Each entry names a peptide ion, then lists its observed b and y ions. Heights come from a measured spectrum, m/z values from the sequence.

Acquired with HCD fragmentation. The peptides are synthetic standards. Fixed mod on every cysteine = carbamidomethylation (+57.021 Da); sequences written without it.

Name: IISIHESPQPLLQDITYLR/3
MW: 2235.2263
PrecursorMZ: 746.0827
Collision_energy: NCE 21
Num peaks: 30
175.119 7 y1+
227.175 16 b2+
288.203 7 y2+
451.266 11 y3+
454.745 9 y7++
503.272 44 b9++
511.287 11 y8++
551.798 42 b10++
552.314 46 y4+
608.340 59 b11++
616.356 100 y10++
664.882 39 b12++
665.398 41 y5+
693.393 3 b6+
728.912 19 y12++
772.428 3 y13++
780.425 53 y6+
786.425 15 b14++
836.949 5 y14++
842.967 6 b15++
893.491 12 b16++
908.484 66 y7+
975.023 3 b17++
1005.536 87 b9+
1021.568 43 y8+
1102.589 4 b10+
1134.652 5 y9+
1215.673 12 b11+
1231.704 29 y10+
1328.757 6 b12+

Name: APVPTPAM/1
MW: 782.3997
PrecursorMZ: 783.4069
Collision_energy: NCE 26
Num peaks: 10
169.097 6 b2+
268.166 8 b3+
318.148 65 y3+
365.218 3 b4+
419.196 3 y4+
466.266 23 b5+
516.249 100 y5+
615.317 7 y6+
634.356 6 b7+
712.370 4 y7+

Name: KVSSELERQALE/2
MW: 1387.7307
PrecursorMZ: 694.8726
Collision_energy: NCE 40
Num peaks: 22
148.060 14 y1+
228.171 20 b2+
261.145 10 y2+
315.203 6 b3+
332.182 1 y3+
402.235 1 b4+
460.240 2 y4+
465.256 3 b8++
529.285 4 b9++
531.277 2 b5+
564.804 4 b10++
616.341 29 y5+
644.361 2 b6+
745.384 14 y6+
773.404 3 b7+
858.468 25 y7+
929.505 4 b8+
987.511 14 y8+
1074.543 23 y9+
1128.601 2 b10+
1161.575 100 y10+
1260.643 22 y11+

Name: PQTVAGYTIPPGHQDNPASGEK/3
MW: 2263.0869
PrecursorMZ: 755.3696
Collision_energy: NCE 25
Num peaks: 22
147.113 5 y1+
226.119 36 b2+
327.166 15 b3+
426.235 10 b4+
497.272 8 b5+
554.293 4 b6+
588.299 3 y6+
618.784 4 y12++
667.310 100 y13++
702.342 4 y7+
717.357 9 b7+
723.852 8 y14++
818.404 11 b8+
884.418 9 y17++
919.937 9 y18++
931.488 6 b9+
945.427 5 y9+
969.471 4 y19++
1019.995 9 y20++
1082.486 3 y10+
1236.560 6 y12+
1333.613 19 y13+

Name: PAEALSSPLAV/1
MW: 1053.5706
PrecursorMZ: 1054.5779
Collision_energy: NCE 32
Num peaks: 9
169.097 14 b2+
298.140 55 b3+
369.177 100 b4+
399.260 34 y4+
482.261 63 b5+
486.292 11 y5+
569.293 25 b6+
656.325 22 b7+
866.462 10 b9+

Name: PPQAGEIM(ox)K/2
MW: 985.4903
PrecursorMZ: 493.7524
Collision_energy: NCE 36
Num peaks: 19
147.113 36 y1+
195.113 13 b2+
294.148 36 y2+
297.152 16 y5++
323.171 21 b3+
332.670 1 y6++
394.208 14 b4+
396.700 1 y7++
407.232 16 y3+
445.226 54 y8++
451.230 11 b5+
536.275 2 y4+
580.273 100 b6+
593.296 15 y5+
664.333 38 y6+
693.357 60 b7+
792.392 13 y7+
840.392 4 b8+
889.445 19 y8+

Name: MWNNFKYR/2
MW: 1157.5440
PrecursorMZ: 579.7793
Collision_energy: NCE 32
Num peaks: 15
175.119 16 y1+
318.127 22 b2+
338.182 14 y2+
364.198 2 y5++
421.219 12 y6++
432.170 3 b3+
466.277 10 y3+
514.259 28 y7++
546.213 2 b4+
613.346 15 y4+
693.281 3 b5+
727.389 30 y5+
841.432 100 y6+
984.440 1 b7+
1027.511 28 y7+